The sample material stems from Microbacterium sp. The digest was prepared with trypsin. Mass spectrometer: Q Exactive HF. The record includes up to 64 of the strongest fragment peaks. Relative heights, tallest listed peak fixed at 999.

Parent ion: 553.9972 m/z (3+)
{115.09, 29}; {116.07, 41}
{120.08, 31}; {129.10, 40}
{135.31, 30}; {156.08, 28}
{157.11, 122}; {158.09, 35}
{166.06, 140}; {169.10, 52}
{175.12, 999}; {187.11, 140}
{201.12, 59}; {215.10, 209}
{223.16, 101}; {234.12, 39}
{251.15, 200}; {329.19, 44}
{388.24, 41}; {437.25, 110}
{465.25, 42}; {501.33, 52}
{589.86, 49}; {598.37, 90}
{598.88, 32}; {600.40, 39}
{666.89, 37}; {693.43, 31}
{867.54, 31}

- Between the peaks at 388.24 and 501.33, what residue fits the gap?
  Gap 113.09: leucine or isoleucine (L/I), residue mass 113.08.

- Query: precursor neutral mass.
  1658.970 Da = 3 × (m/z − 1.00728).

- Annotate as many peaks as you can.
  175.12 -> y1, 388.24 -> y3, 501.33 -> y4, 600.40 -> y5, 867.54 -> y8, 598.37 -> y11++, 666.89 -> y12++, 215.10 -> b2, 465.25 -> b4, 157.11 -> y1-H2O, 158.09 -> y1-NH3, 589.86 -> y11-NH3++, 187.11 -> a2, 437.25 -> a4, 223.16 -> int. IH-CO, 251.15 -> int. IH, 329.19 -> int. TAR

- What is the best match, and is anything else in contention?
  VDIHTARPGIVIGRR
Assignment confidence: 99%

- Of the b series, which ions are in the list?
  b2 and b4.

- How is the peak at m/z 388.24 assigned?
  At m/z 388.24 the ion is y3, which denotes the last 3 residues (GRR), charge 1+.

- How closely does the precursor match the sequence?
  Calculation gives m/z 553.9970, hence an error of +0.3 ppm.

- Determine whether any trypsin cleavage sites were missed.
  Missed cleavage count: 1; located after R14.